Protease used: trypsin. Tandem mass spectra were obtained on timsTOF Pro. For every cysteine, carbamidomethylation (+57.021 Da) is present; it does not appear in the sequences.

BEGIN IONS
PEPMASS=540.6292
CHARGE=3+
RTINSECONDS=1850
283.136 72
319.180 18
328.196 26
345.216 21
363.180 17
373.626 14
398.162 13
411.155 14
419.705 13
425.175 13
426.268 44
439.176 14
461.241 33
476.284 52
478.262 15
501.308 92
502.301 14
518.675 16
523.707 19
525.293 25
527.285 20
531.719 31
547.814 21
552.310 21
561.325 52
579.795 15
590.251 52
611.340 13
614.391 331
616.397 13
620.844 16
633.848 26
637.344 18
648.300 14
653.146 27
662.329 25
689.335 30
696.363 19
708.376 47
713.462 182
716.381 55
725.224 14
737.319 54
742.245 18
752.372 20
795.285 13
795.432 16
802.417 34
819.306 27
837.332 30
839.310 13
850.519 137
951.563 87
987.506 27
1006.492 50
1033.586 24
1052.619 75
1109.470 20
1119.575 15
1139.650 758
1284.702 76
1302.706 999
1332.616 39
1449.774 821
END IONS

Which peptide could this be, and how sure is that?
GLFYSTTHVIGVGIR
Confidence in the match: 99%

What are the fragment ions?
1302.706 [y12] | 1449.774 [y13] | 1139.650 [y11] | 614.391 [y6] | 713.462 [y7] | 850.519 [y8] | 501.308 [y5] | 951.563 [y9] | 1284.702 [y12-H2O] | 1052.619 [y10] | 716.381 [y13-H2O 2+] | 476.284 [y9 2+] | 561.325 [y11-H2O 2+] | 1006.492 [b9] | 328.196 [y3-NH3] | 1119.575 [b10] | 579.795 [b11-H2O 2+]

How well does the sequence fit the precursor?
A theoretical m/z of 540.6350 puts the error at -10.7 ppm.

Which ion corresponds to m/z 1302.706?
m/z 1302.706 represents y12, namely the last 12 residues (YSTTHVIGVGIR), charge 1+.